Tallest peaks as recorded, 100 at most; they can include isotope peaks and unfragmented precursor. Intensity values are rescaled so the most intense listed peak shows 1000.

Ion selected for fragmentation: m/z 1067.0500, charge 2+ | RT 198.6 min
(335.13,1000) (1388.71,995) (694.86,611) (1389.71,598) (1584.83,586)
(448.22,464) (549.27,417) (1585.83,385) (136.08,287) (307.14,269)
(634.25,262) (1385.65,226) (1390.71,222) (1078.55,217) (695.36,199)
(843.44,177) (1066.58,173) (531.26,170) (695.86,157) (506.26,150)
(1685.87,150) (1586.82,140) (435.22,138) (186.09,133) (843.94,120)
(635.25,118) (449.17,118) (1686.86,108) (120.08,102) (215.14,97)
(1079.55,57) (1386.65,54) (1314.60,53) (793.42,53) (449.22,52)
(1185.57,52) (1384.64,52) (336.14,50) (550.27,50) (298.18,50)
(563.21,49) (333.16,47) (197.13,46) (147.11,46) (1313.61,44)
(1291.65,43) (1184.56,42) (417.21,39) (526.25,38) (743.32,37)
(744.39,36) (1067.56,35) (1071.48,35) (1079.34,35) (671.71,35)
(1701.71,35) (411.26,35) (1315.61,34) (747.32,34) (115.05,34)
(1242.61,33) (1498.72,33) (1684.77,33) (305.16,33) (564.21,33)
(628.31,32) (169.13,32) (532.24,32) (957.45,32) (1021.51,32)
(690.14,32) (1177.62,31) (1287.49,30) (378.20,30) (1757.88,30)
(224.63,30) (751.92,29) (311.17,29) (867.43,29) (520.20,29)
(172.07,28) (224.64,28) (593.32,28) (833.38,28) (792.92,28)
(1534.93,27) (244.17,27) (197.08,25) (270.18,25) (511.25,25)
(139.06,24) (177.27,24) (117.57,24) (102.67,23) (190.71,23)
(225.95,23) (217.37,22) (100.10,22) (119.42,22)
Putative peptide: [Carbamyl]-AGYITPVPGGVGPMTVAMLMK
How sure: 0.99
Other candidates: none in contention
Molecular formula: C95H157N23O26S3
Theoretical neutral mass: 2132.0832 Da
Precursor mass error: +1.0 ppm
Backbone bonds with an ion: 14 of 20
Taxon: Homo sapiens
Identified fragments:
147.11	y1
593.32	y5
793.42	y7
1021.51	y9
1078.55	y10
1177.62	y11
1291.65	y13
1388.71	y14
694.86	y14²⁺
744.39	y15²⁺
1584.83	y16
792.92	y16²⁺
1685.87	y17
843.44	y17²⁺
115.05	b1
172.07	b2
335.13	b3
448.22	b4
549.27	b5
531.26	b5-H2O
628.31	b6-H2O
307.14	a3
169.13	int(PV-CO)
197.13	int(PV)
215.14	int(IT)
298.18	int(TPV)
311.17	int(VPGG)
378.20	int(YIT)
411.26	int(ITPV)
435.22	int(GYIT)
136.08	Y immonium
336.14	b3+i
449.22	b4+i
550.27	b5+i
695.36	y14²⁺+i
695.86	y14²⁺+2i
843.94	y17²⁺+i
1079.55	y10+i
1389.71	y14+i
1390.71	y14+2i
1585.83	y16+i
1586.82	y16+2i
1686.86	y17+i

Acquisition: Species sampled: Homo sapiens. Conditions of this sample: material: cells; strain: 143B.TK- and its rho0 derivative (mixed); method: SILAC labelling, Q Exactive; silac mix: rho0 cells versus parental 143B.TK- cells. The proteins had been digested by trypsin. These are HCD spectra.